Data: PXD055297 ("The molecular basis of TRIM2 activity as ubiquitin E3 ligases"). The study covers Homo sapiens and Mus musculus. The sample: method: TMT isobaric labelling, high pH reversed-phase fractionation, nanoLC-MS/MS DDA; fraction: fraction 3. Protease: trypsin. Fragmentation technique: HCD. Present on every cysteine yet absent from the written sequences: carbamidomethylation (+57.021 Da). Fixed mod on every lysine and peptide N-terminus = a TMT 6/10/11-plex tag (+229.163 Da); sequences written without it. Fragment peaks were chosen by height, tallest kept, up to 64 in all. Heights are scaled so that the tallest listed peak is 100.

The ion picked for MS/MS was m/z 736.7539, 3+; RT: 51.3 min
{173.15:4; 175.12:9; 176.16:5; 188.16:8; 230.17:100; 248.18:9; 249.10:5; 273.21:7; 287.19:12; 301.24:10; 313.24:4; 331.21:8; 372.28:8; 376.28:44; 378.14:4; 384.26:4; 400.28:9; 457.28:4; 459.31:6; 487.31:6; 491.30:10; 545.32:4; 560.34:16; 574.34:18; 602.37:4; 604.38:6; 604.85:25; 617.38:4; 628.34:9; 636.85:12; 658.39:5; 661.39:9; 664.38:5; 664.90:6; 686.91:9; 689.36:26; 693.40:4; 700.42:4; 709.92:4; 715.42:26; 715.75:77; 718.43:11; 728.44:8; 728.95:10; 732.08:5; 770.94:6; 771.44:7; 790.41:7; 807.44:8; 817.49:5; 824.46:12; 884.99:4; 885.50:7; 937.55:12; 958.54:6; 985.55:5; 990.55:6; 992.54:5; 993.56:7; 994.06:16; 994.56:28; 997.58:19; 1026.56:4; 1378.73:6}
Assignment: GLSSDTKPM(+15.99)VNLDK (99%)
Mods: oxidation on M9 | Chemical formula: C87[13C]12H169N20[15N]3O30S | Calculated mass: 2207.2440 Da | Precursor mass error: -1.9 ppm | Intensity explained: 43% | Bond coverage: 11 of 13 | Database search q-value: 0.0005 | Species: Mus musculus | Neutral mass: 2207.240 Da | Residues the ladder does not order: K7-M9
Ions assigned: 376.28: y1; 491.30: y2; 604.38: y3; 718.43: y4; 817.49: y5; 709.92: y8++; 287.19: b1; 400.28: b2; 487.31: b3; 574.34: b4; 689.36: b5; 790.41: b6; 700.42: y4-H2O; 997.58: y7-CH4SO; 372.28: a2; 459.31: a3; 715.42: parent-CH4SO+++; 230.17: cleaved tag